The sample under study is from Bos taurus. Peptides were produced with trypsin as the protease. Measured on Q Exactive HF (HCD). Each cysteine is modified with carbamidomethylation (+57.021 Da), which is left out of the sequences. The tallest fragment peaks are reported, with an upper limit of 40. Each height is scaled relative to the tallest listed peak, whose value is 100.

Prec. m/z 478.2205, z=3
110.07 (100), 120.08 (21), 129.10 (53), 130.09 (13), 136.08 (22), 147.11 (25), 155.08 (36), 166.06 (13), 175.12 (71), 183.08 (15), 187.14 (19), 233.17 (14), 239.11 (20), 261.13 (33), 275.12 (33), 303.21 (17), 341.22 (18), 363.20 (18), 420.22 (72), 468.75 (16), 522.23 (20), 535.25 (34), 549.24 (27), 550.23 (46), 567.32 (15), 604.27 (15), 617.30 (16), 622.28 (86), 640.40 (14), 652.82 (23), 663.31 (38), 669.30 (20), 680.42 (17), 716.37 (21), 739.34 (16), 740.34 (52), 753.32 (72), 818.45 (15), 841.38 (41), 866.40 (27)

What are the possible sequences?
QAETHLMSDGTSR, probability 0.99

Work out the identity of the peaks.
110.07 → immonium H
175.12 → y1
183.08 → b2-NH3
239.11 → int(TH)
275.12 → b5-H2O++
363.20 → y3
420.22 → y4
535.25 → y5
549.24 → b5-H2O
550.23 → b5-NH3
622.28 → y6
663.31 → b6-NH3
753.32 → y7
866.40 → y8

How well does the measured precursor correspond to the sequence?
Expected m/z 478.2210; deviation -1.1 ppm.